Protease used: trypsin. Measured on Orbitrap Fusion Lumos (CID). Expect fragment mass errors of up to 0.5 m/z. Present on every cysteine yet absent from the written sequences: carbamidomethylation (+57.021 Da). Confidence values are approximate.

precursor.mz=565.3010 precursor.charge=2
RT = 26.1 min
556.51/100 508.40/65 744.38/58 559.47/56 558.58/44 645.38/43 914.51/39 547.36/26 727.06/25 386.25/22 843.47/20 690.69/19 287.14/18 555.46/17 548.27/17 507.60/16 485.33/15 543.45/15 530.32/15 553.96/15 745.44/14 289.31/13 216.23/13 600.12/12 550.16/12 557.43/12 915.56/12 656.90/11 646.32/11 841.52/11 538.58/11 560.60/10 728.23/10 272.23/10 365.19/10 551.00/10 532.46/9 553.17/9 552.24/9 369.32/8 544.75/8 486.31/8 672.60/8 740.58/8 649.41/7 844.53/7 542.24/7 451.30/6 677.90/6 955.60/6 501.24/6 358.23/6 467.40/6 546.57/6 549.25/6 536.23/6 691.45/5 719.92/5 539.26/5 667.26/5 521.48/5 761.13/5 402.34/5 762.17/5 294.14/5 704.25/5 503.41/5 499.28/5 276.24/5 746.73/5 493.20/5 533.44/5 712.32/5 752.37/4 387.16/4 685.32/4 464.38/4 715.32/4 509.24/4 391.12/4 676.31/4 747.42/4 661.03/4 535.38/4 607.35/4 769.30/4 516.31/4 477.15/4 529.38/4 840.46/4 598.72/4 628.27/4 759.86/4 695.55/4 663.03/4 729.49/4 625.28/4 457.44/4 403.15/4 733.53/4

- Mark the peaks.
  [(289.31, "y(2)"), (402.34, "y(3)"), (530.32, "y(4)"), (645.38, "y(5)"), (744.38, "y(6)"), (843.47, "y(7)"), (914.51, "y(8)"), (216.23, "b(2)"), (287.14, "b(3)"), (386.25, "b(4)"), (485.33, "b(5)"), (841.52, "b(8)"), (955.60, "b(9)"), (358.23, "a(4)"), (556.51, "precursor-H2O²⁺"), (387.16, "b(4) 13C"), (646.32, "y(5) 13C"), (745.44, "y(6) 13C"), (844.53, "y(7) 13C"), (915.56, "y(8) 13C")]

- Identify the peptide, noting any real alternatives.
  SQAVVDQINR (confidence 0.99)